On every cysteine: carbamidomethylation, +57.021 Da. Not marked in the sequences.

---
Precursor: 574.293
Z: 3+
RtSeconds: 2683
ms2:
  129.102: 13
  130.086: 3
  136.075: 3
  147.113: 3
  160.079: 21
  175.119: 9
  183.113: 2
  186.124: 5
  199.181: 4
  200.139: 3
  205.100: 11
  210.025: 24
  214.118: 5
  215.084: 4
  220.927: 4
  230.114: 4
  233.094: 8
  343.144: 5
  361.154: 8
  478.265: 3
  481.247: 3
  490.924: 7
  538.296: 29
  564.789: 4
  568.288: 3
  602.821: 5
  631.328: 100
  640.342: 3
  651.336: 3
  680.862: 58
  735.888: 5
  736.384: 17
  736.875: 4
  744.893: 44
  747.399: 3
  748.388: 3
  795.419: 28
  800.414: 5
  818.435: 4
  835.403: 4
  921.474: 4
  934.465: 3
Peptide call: MTQVGETRAPTATTTR (0.99)
Chemical formula: C69H121N23O26S
Theoretical neutral mass: 1719.8574 Da
Bond coverage: 10 of 15
Order taken from the database: T7-R8, P10-A12
Assigned peaks: 175.119 [y1] | 478.265 [y4] | 747.399 [y7] | 818.435 [y8] | 538.296 [y10++] | 602.821 [y11++] | 631.328 [y12++] | 680.862 [y13++] | 744.893 [y14++] | 795.419 [y15++] | 233.094 [b2] | 361.154 [b3] | 735.888 [y14-H2O++] | 736.384 [y14-NH3++] | 215.084 [b2-H2O] | 343.144 [b3-H2O] | 205.100 [a2] | 568.288 [prec-H2O+++] | 230.114 [TQ internal]

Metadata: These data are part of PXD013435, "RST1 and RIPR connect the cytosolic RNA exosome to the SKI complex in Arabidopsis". Derived from Arabidopsis thaliana. The sample: strain: Col-0; material: flower buds. Protease used: trypsin. Instrument: Q Exactive.